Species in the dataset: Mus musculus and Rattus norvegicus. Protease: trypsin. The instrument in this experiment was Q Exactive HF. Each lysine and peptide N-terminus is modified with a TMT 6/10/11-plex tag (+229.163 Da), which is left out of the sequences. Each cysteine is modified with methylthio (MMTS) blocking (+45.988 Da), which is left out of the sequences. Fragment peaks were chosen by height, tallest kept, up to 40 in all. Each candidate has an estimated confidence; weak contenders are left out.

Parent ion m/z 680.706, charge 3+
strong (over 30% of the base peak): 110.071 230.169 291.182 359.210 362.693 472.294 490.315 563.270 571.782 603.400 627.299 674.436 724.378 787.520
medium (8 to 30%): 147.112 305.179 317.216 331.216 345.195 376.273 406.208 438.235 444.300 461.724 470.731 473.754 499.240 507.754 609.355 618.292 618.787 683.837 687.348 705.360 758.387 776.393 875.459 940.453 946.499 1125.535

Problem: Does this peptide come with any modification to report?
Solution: No modifications to list.

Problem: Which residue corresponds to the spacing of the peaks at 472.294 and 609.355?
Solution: The residue mass of histidine (H) is 137.059, which matches the gap of 137.061.

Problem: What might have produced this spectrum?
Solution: ELHDSEGQQLALNK
Confidence: very strong, 99%
Alternative assignments: none

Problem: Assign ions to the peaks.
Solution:
110.071 → imm. H
230.169 → intact tag
305.179 → b3++
331.216 → a1
359.210 → b1
362.693 → b4++
376.273 → y1
406.208 → b5++
444.300 → a2
461.724 → b6-H2O++
470.731 → b6++
472.294 → b2
490.315 → y2
499.240 → b7++
563.270 → b8++
603.400 → y3
609.355 → b3
618.292 → b9-H2O++
618.787 → b9-NH3++
627.299 → b9++
674.436 → y4
683.837 → b10++
724.378 → b4
776.393 → y12-NH3++
787.520 → y5
940.453 → b6
1125.535 → b8

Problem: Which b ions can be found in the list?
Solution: b1, b2, b3, b4, b5, b6, b7, b8, b9 and b10.

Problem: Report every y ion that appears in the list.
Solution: y1, y2, y3, y4 and y5.

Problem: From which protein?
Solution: Serine/threonine-protein kinase MRCK alpha (Cdc42bpa, Q3UU96, Mus musculus), residues 721 to 734; it is shared, with other genes numbering 1.